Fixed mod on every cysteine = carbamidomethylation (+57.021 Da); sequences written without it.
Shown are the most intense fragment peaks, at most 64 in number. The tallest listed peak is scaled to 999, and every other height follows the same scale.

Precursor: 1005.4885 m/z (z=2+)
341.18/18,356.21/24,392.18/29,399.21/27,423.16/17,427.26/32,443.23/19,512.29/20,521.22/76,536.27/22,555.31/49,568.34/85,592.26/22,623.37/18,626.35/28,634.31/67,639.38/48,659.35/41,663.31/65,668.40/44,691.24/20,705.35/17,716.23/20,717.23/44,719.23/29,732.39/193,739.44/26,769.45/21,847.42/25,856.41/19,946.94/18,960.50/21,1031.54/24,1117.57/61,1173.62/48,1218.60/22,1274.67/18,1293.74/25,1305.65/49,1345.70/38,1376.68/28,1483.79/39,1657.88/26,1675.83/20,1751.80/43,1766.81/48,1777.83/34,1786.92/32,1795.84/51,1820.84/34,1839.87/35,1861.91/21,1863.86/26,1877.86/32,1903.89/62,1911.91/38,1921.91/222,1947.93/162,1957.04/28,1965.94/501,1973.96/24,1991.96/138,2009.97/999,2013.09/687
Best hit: VYEEIASTSSGQVFHLDK, probability 90%
Mods: none
Chemical formula: C89H136N22O31
Monoisotopic mass: 2008.9742 Da
Precursor mass error: -5.8 ppm
Explained intensity: 30%
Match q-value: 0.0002
Taxon: Homo sapiens
Precursor neutral mass: 2008.962 Da
Matched peaks: 392.18 b3; 512.29 y4; 521.22 b4; 634.31 b5; 659.35 y5; 705.35 b6; 946.94 y17-H2O^2; 1117.57 y10; 1218.60 y11; 1305.65 y12; 1376.68 y13; 1863.86 b17; 2009.97 p

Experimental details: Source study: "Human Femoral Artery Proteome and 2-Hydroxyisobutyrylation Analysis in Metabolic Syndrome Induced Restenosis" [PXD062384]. The sample originates from Homo sapiens. The proteins underwent trypsin digestion. Instrument = timsTOF Pro. Peaks come from MaxQuant's processed lists, in which most multiply charged fragments are given as 1+.